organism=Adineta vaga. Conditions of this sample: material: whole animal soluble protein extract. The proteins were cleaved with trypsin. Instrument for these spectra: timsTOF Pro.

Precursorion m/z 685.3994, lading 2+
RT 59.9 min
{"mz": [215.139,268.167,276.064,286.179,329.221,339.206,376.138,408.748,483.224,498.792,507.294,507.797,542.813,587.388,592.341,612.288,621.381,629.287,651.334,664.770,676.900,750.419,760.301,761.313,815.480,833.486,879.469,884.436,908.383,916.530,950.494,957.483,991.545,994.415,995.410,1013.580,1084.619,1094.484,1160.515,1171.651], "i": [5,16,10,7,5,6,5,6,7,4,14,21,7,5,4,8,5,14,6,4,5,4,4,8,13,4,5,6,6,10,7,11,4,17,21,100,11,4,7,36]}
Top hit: VVSAPTMPIVISR
Probability correct: 0.99
Alternatives: none in contention
Mods: none
Precursor error: +3.2 ppm
Share of listed intensity explained: 51%
Bond coverage: 6 of 12
Observed mass: 1368.784 Da
Matched peaks: 268.17 [b3-H2O], 286.18 [b3], 339.21 [b4-H2O], 507.29 [y9++], 542.81 [y10++], 587.39 [y5], 815.48 [y7], 916.53 [y8], 1013.58 [y9], 1084.62 [y10], 1171.65 [y11]